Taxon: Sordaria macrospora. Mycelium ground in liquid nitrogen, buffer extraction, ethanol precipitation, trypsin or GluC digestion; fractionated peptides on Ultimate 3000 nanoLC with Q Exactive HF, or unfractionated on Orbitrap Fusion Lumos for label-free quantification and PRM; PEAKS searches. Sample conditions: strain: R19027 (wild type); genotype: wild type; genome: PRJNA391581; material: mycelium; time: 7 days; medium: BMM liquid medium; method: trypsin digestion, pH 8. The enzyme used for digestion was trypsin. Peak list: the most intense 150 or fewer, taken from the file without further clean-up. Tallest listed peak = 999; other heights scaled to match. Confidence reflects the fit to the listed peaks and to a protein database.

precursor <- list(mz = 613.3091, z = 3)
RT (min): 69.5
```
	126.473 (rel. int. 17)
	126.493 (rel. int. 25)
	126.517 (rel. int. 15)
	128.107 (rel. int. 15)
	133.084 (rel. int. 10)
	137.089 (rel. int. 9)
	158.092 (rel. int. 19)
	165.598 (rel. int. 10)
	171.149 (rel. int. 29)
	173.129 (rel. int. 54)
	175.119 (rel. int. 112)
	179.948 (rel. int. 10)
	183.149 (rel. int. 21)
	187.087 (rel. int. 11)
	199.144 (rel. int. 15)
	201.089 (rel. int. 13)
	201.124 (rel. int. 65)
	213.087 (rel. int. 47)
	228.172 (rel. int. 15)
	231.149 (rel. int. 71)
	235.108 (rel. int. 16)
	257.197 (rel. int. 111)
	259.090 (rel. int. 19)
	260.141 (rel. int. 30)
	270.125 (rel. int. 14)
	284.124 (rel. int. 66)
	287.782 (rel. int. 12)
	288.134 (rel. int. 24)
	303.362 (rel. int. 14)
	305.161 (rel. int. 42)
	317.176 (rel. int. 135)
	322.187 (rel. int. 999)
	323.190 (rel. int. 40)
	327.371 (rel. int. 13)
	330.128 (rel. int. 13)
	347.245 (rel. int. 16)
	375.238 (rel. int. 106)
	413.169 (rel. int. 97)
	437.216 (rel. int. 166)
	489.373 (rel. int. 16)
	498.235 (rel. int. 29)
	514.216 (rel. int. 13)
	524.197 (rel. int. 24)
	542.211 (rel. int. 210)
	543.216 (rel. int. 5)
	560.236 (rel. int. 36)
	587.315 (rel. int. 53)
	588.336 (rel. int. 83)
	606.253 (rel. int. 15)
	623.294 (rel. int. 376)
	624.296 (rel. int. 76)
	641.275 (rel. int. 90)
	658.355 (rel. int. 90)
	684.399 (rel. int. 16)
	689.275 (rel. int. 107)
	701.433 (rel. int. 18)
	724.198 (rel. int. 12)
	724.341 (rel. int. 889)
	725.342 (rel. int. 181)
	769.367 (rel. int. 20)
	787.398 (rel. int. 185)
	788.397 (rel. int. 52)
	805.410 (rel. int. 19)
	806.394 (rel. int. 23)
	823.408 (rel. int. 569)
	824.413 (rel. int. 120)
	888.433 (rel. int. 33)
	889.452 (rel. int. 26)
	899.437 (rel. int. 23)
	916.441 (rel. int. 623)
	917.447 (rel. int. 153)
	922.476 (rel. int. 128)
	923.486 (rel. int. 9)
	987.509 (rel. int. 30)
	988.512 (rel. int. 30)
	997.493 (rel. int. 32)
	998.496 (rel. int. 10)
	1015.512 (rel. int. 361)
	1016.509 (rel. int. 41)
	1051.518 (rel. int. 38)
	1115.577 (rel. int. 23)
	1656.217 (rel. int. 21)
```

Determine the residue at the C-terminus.
R (arginine).

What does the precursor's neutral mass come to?
The expression (m/z − 1.00728) × 3 evaluates to 1836.905 Da.

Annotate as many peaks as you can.
y1 +R = 175.12, y2 +F = 322.19, y3 +D = 437.22, y4 +W = 623.29, y5 +T = 724.34, y6 +V = 823.41, y7 +V = 922.48, y8 +E = 1051.52, b2 +KV = 228.17, b3 +F = 375.24, b5 +PD = 587.32, b6 +A = 658.36, b7 +E = 787.40, b8 +E = 916.44, b9 +V = 1015.51, y1-NH3 = 158.09, y2-NH3 = 305.16, b9-H2O = 997.49, a3 = 347.25, a9 = 987.51, int VV-CO = 171.15, int VT-CO = 173.13, int VV = 199.14, int AE = 201.09, int VT = 201.12, int PD = 213.09, int EE = 259.09, int TW-CO = 260.14, int TW-H2O = 270.13, int PDA = 284.12, int TW = 288.13, int AEE = 330.13, int PDAE = 413.17, int PDAEE = 542.21, int PDAEEV = 641.28, y2 13C = 323.19, int PDAEE 13C = 543.22, y4 13C = 624.30, y5 13C = 725.34, b7 13C = 788.40, y6 13C = 824.41, b8 13C = 917.45, y7 13C = 923.49, a9 13C = 988.51, b9-H2O 13C = 998.50, b9 13C = 1016.51

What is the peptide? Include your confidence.
KVFPDAEEVVTWDFR
Conf.: very strong, 99%

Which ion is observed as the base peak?
m/z 322.187 is identified as y2, representing the last 2 residues (FR), charge 1+.

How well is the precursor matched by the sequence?
The theoretical value, m/z 613.3088, yields a relative error of +0.4 ppm.